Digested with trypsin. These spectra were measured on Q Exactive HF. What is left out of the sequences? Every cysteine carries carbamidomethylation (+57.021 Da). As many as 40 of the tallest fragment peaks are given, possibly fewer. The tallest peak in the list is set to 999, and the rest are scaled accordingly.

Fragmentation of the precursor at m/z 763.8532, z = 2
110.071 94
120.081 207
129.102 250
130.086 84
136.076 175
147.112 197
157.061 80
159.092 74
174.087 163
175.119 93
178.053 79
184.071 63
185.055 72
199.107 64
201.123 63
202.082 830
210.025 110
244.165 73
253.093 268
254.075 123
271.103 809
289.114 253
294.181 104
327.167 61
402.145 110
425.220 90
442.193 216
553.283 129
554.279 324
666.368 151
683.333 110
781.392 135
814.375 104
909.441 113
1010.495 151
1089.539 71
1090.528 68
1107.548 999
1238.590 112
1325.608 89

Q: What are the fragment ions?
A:
m/z 147.11: y1 +K
m/z 294.18: y2 +F
m/z 425.22: y3 +M
m/z 553.28: y4 +Q
m/z 666.37: y5 +I
m/z 781.39: y6 +D
m/z 909.44: y7 +Q
m/z 1010.50: y8 +T
m/z 1107.55: y9 +P
m/z 554.28: y9++
m/z 1238.59: y10 +M
m/z 1325.61: y11 +S
m/z 202.08: b2 +NS
m/z 289.11: b3 +S
m/z 129.10: y1-H2O
m/z 130.09: y1-NH3
m/z 1089.54: y9-H2O
m/z 1090.53: y9-NH3
m/z 184.07: b2-H2O
m/z 185.06: b2-NH3
m/z 271.10: b3-H2O
m/z 402.15: b4-H2O
m/z 174.09: a2
m/z 199.11: internal-PT
m/z 327.17: internal-PTQ
m/z 442.19: internal-PTQD
m/z 683.33: internal-PTQDIQ
m/z 120.08: imm. F

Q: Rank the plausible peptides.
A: NSSMPTQDIQMFK, 99%

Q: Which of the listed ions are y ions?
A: y1, y2, y3, y4, y5, y6, y7, y8, y9, y10 and y11.